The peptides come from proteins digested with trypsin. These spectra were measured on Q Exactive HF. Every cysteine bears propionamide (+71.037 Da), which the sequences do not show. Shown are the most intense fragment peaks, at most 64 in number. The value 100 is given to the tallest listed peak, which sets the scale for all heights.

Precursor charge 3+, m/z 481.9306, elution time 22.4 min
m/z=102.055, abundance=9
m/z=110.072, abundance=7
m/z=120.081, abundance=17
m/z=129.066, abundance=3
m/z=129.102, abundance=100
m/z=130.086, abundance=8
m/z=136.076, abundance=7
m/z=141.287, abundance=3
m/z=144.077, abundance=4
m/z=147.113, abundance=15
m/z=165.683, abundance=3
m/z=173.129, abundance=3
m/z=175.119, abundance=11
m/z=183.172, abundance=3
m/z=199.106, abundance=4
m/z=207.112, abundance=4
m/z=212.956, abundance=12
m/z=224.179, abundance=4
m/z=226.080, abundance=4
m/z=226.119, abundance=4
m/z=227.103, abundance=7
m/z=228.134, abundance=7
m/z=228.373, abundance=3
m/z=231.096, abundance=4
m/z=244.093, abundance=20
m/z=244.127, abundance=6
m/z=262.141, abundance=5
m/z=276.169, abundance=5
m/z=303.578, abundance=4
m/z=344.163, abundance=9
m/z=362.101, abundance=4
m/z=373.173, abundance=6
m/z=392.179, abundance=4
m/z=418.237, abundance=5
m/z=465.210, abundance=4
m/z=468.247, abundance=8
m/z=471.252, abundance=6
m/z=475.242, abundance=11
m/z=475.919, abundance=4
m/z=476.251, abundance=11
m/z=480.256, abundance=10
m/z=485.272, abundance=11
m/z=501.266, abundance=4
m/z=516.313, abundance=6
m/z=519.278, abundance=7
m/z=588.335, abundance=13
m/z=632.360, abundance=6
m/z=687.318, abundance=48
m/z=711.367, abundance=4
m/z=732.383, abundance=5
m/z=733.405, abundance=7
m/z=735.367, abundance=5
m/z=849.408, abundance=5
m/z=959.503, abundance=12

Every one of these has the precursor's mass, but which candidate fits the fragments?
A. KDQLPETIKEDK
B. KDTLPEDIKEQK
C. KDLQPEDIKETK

A.

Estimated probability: 0.90
Labelled peaks: {"129.10": "y1-H2O", "147.11": "y1", "959.50": "y8", "476.25": "p-NH3+++", "485.27": "b4", "480.26": "y8++", "102.06": "E immonium", "468.25": "b4-NH3", "130.09": "y1-NH3", "733.41": "y6", "519.28": "y4", "227.10": "b2-NH3", "632.36": "y5", "471.25": "y8-H2O++", "373.17": "y3-H2O", "244.13": "b2", "262.14": "y2", "711.37": "b6", "501.27": "y4-H2O", "475.92": "p-H2O+++", "226.12": "b2-H2O"}